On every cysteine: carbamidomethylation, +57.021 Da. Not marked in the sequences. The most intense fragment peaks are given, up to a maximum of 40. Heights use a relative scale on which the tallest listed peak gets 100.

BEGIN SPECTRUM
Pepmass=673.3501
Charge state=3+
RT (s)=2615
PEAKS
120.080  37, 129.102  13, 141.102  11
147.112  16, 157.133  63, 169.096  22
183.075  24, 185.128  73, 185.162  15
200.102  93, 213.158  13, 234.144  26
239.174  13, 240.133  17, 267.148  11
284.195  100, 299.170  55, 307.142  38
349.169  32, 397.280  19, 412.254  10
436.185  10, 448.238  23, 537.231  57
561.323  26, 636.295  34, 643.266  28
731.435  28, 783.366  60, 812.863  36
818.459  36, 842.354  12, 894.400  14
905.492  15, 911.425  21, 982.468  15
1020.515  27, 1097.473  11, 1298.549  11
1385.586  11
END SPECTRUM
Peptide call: AQVLNGLSDTNSSGLLVDSK
Certainty: 99%
Chemical formula: C84H144N24O33; Calculated monoisotopic mass: 2017.0328 Da; Bonds covered: 10 of 19; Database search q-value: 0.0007; Species: Caenorhabditis elegans; Precursor neutral mass: 2017.028 Da
Peak identities:
int(GLL)	284.195
b2	200.102
b3	299.170
y8	818.459
y3	349.169
y2	234.144
y5	561.323
b2-NH3	183.075
y4	448.238
y1	147.112
y9	905.492
y1-H2O	129.102
b4	412.254

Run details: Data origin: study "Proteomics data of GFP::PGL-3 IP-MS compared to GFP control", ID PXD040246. The sample derives from Caenorhabditis elegans. Conditions of this sample: material: embryos; treatment: heat stress (26 °C); extract: GFP-Trap immunoprecipitation. Enzyme: trypsin. Tandem mass spectra were obtained on Orbitrap Exploris 480 by means of HCD fragmentation.